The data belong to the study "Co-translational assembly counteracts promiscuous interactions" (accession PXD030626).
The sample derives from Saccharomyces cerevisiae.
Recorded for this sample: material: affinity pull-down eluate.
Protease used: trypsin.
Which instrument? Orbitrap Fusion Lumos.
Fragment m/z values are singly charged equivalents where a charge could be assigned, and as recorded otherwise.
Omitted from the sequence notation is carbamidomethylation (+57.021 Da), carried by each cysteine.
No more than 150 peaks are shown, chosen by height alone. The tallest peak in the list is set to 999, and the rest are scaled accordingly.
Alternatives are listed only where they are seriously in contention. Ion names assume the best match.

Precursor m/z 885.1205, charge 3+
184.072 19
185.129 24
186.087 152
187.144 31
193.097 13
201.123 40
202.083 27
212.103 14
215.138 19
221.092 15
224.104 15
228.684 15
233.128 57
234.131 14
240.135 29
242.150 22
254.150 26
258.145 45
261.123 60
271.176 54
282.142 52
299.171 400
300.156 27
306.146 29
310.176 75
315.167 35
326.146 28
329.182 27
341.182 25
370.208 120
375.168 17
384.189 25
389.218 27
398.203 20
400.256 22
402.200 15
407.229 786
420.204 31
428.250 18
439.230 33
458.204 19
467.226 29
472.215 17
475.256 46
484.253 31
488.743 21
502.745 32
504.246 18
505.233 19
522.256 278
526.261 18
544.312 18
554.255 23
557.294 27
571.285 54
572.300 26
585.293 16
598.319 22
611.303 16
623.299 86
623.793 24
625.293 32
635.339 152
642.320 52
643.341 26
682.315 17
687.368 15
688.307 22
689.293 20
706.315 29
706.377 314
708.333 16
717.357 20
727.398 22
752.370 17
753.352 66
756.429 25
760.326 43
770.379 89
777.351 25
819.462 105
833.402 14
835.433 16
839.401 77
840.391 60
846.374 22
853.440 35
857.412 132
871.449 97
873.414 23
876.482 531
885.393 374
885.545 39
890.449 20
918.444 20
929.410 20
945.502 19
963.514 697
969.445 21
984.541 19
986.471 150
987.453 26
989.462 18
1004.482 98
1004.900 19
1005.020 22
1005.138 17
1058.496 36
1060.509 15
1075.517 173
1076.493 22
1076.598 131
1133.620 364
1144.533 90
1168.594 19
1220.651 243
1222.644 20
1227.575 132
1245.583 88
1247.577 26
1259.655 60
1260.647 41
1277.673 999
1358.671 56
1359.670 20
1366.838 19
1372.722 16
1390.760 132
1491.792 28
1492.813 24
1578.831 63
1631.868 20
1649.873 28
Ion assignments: {"184.072": "int. NS-H2O", "185.129": "int. AL", "186.087": "b2", "187.144": "int. TL-CO", "201.123": "int. LS", "202.083": "int. NS", "215.138": "int. TL", "233.128": "int. PY-CO", "234.131": "int. PY-CO M+1", "240.135": "int. LGS-H2O", "242.150": "int. GIA", "258.145": "int. LGS", "261.123": "int. PY", "271.176": "a3", "282.142": "b3-NH3", "299.171": "b3", "300.156": "int. ALD", "306.146": "int. SFA", "310.176": "y2", "315.167": "int. LGSG", "329.182": "int. SGIA", "370.208": "b4", "389.218": "y3-H2O", "407.229": "y3", "467.226": "b5-NH3", "484.253": "b5", "504.246": "y4-H2O", "505.233": "y4-NH3", "522.256": "y4", "554.255": "b6-NH3", "571.285": "b6", "625.293": "b7-NH3", "635.339": "y5", "642.320": "b7", "687.368": "y14-NH3^2+", "706.377": "y6", "752.370": "b8-H2O", "753.352": "b8-NH3", "770.379": "b8", "819.462": "y7", "839.401": "b9-H2O", "840.391": "b9-NH3", "857.412": "b9", "876.482": "y8", "945.502": "y9-H2O", "963.514": "y9", "986.471": "b10-H2O", "987.453": "b10-NH3", "1004.482": "b10", "1058.496": "b11-NH3", "1075.517": "b11", "1076.598": "y10", "1133.620": "y11", "1144.533": "b12-H2O", "1220.651": "y12", "1245.583": "b13-H2O", "1259.655": "y13-H2O", "1277.673": "y13", "1358.671": "b14-H2O", "1359.670": "b14-H2O M+1", "1390.760": "y14", "1578.831": "y16", "1631.868": "y17-H2O", "1649.873": "y17"}
Leading candidate: NALANSAQSFASTLGSGLSGIALDPYK
Confidence: confident, 99%
Elemental formula: C116H185N31O40
Calculated monoisotopic mass: 2652.3395 Da
Mass error: +0.1 ppm
Matched intensity: 78%
Backbone bonds with an ion: 23 of 26
Source protein: Intermembrane lipid transfer protein VPS13 (VPS13, Q07878)
Position in protein: 2933-2959
Organism: Saccharomyces cerevisiae
Observed mass: 2652.340 Da